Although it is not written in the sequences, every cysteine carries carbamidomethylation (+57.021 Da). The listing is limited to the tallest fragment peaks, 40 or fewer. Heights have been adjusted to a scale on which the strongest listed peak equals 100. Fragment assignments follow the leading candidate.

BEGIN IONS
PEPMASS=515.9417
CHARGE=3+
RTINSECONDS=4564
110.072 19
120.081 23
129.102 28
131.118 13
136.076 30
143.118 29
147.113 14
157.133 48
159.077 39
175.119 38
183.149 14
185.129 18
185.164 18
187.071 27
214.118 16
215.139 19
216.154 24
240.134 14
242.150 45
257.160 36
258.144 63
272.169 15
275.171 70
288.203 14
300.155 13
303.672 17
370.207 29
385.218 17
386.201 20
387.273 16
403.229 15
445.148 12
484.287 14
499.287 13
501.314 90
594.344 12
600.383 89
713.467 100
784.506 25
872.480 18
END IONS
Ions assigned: y1 = 175.119; y2 = 288.203; y3 = 387.273; y4 = 501.314; y5 = 600.383; y6 = 713.467; y7 = 784.506; b2 = 187.071; b3 = 300.155; y4-NH3 = 484.287; a2 = 159.077
Match: DAICSNTALVNVIR
Reliability: confident, 99%
Intensity explained: 40% | Backbone bonds with an ion: 9 of 13 | Species: Streptococcus mutans | Stretches of unproven order: D1-A2, C4-T7

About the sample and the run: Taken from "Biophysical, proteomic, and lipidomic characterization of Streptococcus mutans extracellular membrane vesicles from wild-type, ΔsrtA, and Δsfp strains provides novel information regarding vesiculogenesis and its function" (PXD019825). Derived from Streptococcus mutans serotype C. The sample: material: cytoplasmic membrane; medium: Terleckyj defined medium; genotype: wild type. The protein sample was treated with trypsin for digestion. Note that the instrument was Q Exactive HF.